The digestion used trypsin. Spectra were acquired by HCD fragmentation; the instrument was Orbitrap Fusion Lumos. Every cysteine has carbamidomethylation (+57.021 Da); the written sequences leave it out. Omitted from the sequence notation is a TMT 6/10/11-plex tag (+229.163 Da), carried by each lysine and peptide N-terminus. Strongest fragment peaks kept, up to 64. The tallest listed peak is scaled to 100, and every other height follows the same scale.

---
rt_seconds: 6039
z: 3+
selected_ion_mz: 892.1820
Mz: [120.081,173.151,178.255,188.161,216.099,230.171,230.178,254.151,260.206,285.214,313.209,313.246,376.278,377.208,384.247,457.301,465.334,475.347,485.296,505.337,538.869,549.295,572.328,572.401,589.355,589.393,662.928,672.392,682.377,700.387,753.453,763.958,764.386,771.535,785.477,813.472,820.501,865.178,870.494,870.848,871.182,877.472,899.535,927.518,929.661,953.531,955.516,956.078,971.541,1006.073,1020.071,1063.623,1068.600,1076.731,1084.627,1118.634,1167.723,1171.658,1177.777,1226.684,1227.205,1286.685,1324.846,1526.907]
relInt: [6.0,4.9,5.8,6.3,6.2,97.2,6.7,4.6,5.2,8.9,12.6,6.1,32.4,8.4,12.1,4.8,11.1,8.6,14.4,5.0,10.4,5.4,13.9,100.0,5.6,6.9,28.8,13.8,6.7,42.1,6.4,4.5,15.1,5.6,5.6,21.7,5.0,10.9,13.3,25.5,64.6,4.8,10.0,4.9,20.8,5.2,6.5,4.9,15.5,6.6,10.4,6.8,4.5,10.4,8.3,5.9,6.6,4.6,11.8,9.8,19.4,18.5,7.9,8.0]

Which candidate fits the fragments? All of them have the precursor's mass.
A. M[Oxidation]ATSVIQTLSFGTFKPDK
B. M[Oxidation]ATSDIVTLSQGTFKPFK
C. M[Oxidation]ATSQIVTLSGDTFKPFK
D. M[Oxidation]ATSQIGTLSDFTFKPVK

M[Oxidation]ATSQIGTLSDFTFKPVK, option D.

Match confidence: confident
What each peak is:
y1	376.278
y2	475.347
y3	572.401
y4	929.661
y4^2+	465.334
y5	1076.731
y5^2+	538.869
y6	1177.777
y6^2+	589.393
y7	1324.846
y7^2+	662.928
y9	1526.907
y9^2+	763.958
y10^2+	820.501
y12^2+	899.535
y13^2+	956.078
y15^2+	1063.623
b1	377.208
b3	549.295
b5	764.386
b6	877.472
b2-CH4SO	384.247
b3-CH4SO	485.296
b4-CH4SO	572.328
b5-CH4SO	700.387
b6-CH4SO	813.472
b7-CH4SO	870.494
b8-CH4SO	971.541
b9-CH4SO	1084.627
b10-CH4SO	1171.658
b11-CH4SO	1286.685
parent-CH4SO^3+	870.848
FTFK internal	753.453
imm. F	120.081
intact tag	230.171
parent-CH4SO^3+ isotope	871.182